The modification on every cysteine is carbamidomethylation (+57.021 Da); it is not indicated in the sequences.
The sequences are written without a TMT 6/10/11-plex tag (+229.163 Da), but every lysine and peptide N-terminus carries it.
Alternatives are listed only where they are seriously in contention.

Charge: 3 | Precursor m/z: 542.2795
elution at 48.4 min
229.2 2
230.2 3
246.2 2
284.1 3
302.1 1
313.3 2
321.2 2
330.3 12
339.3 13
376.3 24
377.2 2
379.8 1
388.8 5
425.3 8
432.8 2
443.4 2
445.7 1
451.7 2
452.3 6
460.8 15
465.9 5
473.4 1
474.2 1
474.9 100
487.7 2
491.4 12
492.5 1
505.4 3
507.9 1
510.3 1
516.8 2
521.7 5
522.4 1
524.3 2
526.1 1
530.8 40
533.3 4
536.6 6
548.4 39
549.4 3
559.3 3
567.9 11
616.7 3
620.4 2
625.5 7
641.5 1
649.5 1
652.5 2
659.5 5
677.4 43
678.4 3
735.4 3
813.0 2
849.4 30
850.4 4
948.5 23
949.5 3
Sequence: FQDDNVEGDK
Chance of being right: 0.99
Mods: only the fixed ones | Chemical formula: C64[13C]8H111N15[15N]2O25 | Theoretical neutral mass: 1623.8146 Da | Error: +1.3 ppm | Share of listed intensity explained: 71% | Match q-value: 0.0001
Identified fragments:
376.3 y1+
491.4 y2+
246.2 y2++
548.4 y3+
677.4 y4+
339.3 y4++
388.8 y5++
505.4 b2+
735.4 b4+
849.4 b5+
425.3 b5++
948.5 b6+
474.9 b6++
567.9 b8++
659.5 y4-H2O+
465.9 b6-H2O++
492.5 y2+ isotope
549.4 y3+ isotope
678.4 y4+ isotope
850.4 b5+ isotope
949.5 b6+ isotope

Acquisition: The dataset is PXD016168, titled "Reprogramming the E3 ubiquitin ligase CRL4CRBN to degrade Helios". Sample source (organism): Homo sapiens. Sample details: run type: fraction series; strain: Jurkat; material: cells; health: T-cell acute lymphoblastic leukemia cell line; time: 4 hours; tmt channels: vehicle (DMSO) x3, ALV1 1 µM, ALV2 1 µM; fraction: 14. Peptides were generated by digestion with trypsin. Setup: Orbitrap Fusion Lumos, CID. MS2 resolution: low (0.5 m/z tolerance).